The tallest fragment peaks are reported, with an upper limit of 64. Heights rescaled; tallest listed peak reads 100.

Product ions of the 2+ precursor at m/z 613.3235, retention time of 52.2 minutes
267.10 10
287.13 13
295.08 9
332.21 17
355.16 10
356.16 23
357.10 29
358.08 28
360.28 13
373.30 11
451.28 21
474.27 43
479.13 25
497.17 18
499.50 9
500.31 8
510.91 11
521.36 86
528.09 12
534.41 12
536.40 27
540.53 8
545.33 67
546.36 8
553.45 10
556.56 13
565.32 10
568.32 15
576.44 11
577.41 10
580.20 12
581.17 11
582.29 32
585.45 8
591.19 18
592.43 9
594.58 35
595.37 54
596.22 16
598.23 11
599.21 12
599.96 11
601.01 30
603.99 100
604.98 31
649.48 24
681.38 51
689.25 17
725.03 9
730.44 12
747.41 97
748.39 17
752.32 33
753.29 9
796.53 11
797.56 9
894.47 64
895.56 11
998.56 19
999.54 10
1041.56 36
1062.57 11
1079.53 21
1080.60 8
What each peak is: b3 at 332.21; y3 at 360.28; a4 at 451.28; y4 at 474.27; y9^2+ at 521.36; y5 at 545.33; y5 13C at 546.36; precursor-H2O^2+ at 603.99; b6 at 681.38; y7 at 747.41; y7 13C at 748.39; b7 at 752.32; b7 13C at 753.29; y8 at 894.47; y8 13C at 895.56; y9 at 1041.56; b10-NH3 at 1062.57; b10 at 1079.53; b10 13C at 1080.60
Sequences that fit: {"LAFFMAANNVK": 0.99}
Modified residues: none
Theoretical neutral mass: 1224.6325 Da
Bond coverage: 7 of 10
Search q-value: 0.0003

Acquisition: Recorded for this sample: run type: fraction series; organism: Methanosaeta and Candidatus Velamenicoccus archaeovorus (enrichment culture); material: cells; medium: methanogenic medium with limonene as carbon source; fraction: gel slice 02. Proteolysis was carried out with trypsin. MS/MS on LTQ Orbitrap Velos, fragmentation by CID. Fragment m/z values are accurate only to about 0.5.